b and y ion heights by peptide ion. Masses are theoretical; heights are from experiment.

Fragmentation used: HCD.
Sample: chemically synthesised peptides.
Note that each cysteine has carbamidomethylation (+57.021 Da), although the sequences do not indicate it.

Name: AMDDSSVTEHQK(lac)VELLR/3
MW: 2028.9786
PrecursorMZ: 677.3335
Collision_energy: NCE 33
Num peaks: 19
175.119 96 y1
203.085 33 b2
288.203 24 y2
318.112 13 b3
401.287 14 y3
530.330 17 y4
547.819 26 y8 2+
612.341 12 y9 2+
629.398 15 y5
662.865 30 y10 2+
712.399 15 y11 2+
755.915 18 y12 2+
799.431 26 y13 2+
829.514 28 y6
856.944 24 y14 2+
914.458 100 y15 2+
957.573 36 y7
1094.632 32 y8
1324.722 32 y10

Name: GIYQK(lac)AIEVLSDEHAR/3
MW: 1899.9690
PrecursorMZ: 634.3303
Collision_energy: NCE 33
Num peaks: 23
171.113 20 b2
175.119 22 y1
246.156 10 y2
334.176 9 b3
357.662 12 y6 2+
383.215 10 y3
414.204 10 y7 2+
462.235 3 b4
463.738 3 y8 2+
512.258 35 y4
528.259 4 y9 2+
627.284 23 y5
662.351 5 b5
714.317 100 y6
720.378 3 y12 2+
733.388 6 b6
827.401 70 y7
926.469 38 y8
975.515 4 b8
1055.512 61 y9
1168.596 30 y10
1239.633 28 y11
1439.749 11 y12

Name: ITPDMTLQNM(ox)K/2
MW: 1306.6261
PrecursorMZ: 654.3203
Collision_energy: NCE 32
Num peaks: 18
147.113 15 y1
215.139 48 b2
294.148 7 y2
408.191 19 y3
441.215 5 y7 2+
536.250 22 y4
547.254 100 y9 2+
558.259 6 b5
597.778 13 y10 2+
649.334 31 y5
659.307 1 b6
750.381 32 y6
772.391 4 b7
881.422 36 y7
996.449 29 y8
1014.492 1 b9
1093.502 38 y9
1194.549 4 y10

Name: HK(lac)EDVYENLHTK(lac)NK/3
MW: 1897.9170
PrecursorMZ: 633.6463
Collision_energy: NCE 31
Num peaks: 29
131.081 5 y2 2+
147.113 19 y1
261.156 12 y2
291.630 1 b4 2+
338.182 20 b2
350.193 14 y5 2+
406.735 1 y6 2+
461.272 10 y3
487.217 1 b7 2+
528.278 33 y8 2+
562.320 14 y4
582.252 11 b4
600.780 5 b9 2+
609.809 3 y9 2+
659.344 1 y10 2+
681.320 33 b5
699.378 27 y5
716.857 1 y11 2+
719.833 2 b11 2+
781.378 2 y12 2+
812.462 2 y6
819.892 1 b12 2+
844.384 100 b6
926.505 9 y7
973.426 9 b7
1055.548 48 y8
1087.469 5 b8
1200.553 5 b9
1218.611 6 y9

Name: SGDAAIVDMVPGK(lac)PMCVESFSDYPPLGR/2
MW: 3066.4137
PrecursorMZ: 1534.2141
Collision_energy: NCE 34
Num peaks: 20
145.061 2 b2
175.119 8 y1
232.140 7 y2
260.088 15 b3
331.125 14 b4
402.162 67 b5
442.277 9 y4
515.246 46 b6
539.330 57 y5
614.314 16 b7
702.393 100 y6
729.341 23 b8
817.420 4 y7
860.382 18 b9
904.452 8 y8
959.450 3 b10
1051.521 6 y9
1138.553 14 y10
1267.595 9 y11
1366.664 5 y12

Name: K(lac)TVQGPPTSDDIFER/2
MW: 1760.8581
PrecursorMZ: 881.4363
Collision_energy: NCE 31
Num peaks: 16
175.119 100 y1
302.171 89 b2
304.162 9 y2
401.239 24 b3
451.230 24 y3
564.314 26 y4
586.320 16 b5
588.780 62 y10 2+
679.341 28 y5
881.473 55 b8
1079.500 42 y9
1176.553 91 y10
1233.575 91 y11
1361.633 20 y12
1460.702 13 y13
1561.749 5 y14

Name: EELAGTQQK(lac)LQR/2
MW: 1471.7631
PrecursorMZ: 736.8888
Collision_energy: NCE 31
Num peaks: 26
175.119 33 y1
259.092 98 b2
303.178 29 y2
372.177 32 b3
416.262 40 y3
436.751 3 y6 2+
443.214 3 b4
487.275 6 y7 2+
500.235 2 b5
515.786 4 y8 2+
551.304 5 y9 2+
601.283 4 b6
607.846 4 y10 2+
616.378 30 y4
672.367 3 y11 2+
729.341 1 b7
744.436 38 y5
857.400 2 b8
872.495 33 y6
973.543 28 y7
1030.564 100 y8
1057.516 1 b9
1101.601 55 y9
1214.685 17 y10
1298.659 1 b11
1343.728 1 y11

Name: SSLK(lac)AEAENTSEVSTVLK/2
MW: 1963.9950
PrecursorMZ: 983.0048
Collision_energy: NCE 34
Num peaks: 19
147.113 40 y1
175.071 16 b2
260.197 45 y2
288.155 41 b3
359.265 17 y3
460.313 35 y4
488.271 61 b4
547.345 75 y5
559.309 20 b5
646.413 40 y6
775.456 20 y7
862.488 45 y8
963.536 42 y9
1077.579 69 y10
1206.621 61 y11
1277.658 87 y12
1406.701 67 y13
1477.738 100 y14
1677.854 8 y15

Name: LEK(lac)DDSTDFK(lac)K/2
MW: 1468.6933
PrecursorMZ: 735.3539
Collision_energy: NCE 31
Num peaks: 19
147.113 56 y1
243.134 45 b2
347.229 56 y2
443.250 28 b3
494.297 45 y3
558.277 20 b4
562.243 2 b9 2+
609.324 19 y4
614.291 37 y9 2+
673.304 9 b5
678.812 7 y10 2+
710.372 28 y5
797.404 41 y6
861.384 1 b7
912.431 43 y7
976.411 2 b8
1027.458 100 y8
1227.574 54 y9
1356.617 12 y10

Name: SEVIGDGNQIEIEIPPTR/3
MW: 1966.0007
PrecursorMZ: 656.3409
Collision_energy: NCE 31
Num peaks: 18
175.119 54 y1
217.082 56 b2
235.640 8 y4 2+
316.150 34 b3
429.234 7 b4
470.272 100 y4
583.356 17 y5
598.338 1 y10 2+
655.359 1 y11 2+
658.304 8 b7
683.870 6 y12 2+
712.399 29 y6
825.483 26 y7
826.436 4 y15 2+
900.406 15 b9
954.525 24 y8
1067.609 2 y9
1195.668 1 y10

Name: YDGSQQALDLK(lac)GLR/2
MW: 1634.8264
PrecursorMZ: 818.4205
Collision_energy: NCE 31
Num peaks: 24
175.119 43 y1
279.098 39 b2
288.203 7 y2
336.119 18 b3
345.224 59 y3
423.151 10 b4
545.341 32 y4
551.210 8 b5
607.349 1 y10 2+
646.312 1 b11 2+
658.425 69 y5
679.268 3 b6
750.305 4 b7
773.452 81 y6
863.389 2 b8
886.536 86 y7
957.573 100 y8
978.416 1 b9
1085.631 63 y9
1213.690 22 y10
1291.616 1 b11
1300.722 11 y11
1357.743 10 y12
1472.770 6 y13

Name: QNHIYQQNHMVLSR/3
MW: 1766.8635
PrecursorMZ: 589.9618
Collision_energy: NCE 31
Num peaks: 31
175.119 100 y1
243.109 3 b2
247.130 2 b4 2+
262.151 11 y2
371.705 19 y6 2+
375.235 17 y3
380.168 6 b3
392.690 3 b6 2+
428.727 5 y7 2+
474.303 38 y4
492.756 7 y8 2+
493.252 5 b4
513.741 1 b8 2+
556.785 9 y9 2+
582.271 2 b9 2+
605.344 36 y5
638.317 24 y10 2+
694.859 9 y11 2+
697.325 1 b11 2+
742.403 14 y6
753.867 1 b12 2+
763.388 5 y12 2+
784.374 3 b6
797.383 1 b13 2+
820.410 2 y13 2+
856.446 9 y7
912.432 3 b7
984.504 2 y8
1026.475 1 b8
1112.563 1 y9
1275.626 3 y10